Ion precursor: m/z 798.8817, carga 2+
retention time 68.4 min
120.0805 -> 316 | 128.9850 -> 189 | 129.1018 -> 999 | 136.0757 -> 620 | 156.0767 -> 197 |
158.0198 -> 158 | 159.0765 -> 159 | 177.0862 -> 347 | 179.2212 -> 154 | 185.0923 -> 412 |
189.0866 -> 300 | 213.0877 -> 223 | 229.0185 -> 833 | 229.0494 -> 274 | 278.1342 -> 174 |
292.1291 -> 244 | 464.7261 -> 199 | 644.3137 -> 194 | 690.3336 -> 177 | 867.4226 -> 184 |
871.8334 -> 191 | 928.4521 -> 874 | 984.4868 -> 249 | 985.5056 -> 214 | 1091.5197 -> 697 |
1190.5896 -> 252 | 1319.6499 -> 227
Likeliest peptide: KAEEWGVQYVETSA
Estimated probability: 90%
Other contenders: none in contention
Modified residues: none
Monoisotopic mass: 1595.7468 Da
Precursor mass error: +1.3 ppm
Bond coverage: 6 of 13
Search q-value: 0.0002
Organism: Homo sapiens
Order not shown by the fragments: K1-W5, G6-Q8, S13-A14
Assignments: 928.4521 -> b8+ | 1091.5197 -> b9+ | 136.0757 -> Y immonium | 177.0862 -> y2+ | 189.0866 -> internal-TS | 1190.5896 -> b10+ | 292.1291 -> internal-QY | 1319.6499 -> b11+ | 464.7261 -> b8++ | 644.3137 -> b5+ | 278.1342 -> y3+ | 159.0765 -> y2-H2O+

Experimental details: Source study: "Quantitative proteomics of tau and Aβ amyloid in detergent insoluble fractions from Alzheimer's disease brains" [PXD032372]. The sample comes from Homo sapiens. The sample: material: frontal cortex; clinical group: Alzheimer's disease. Digest: Lys-N. Acquisition details: instrument Orbitrap Eclipse, fragmentation HCD.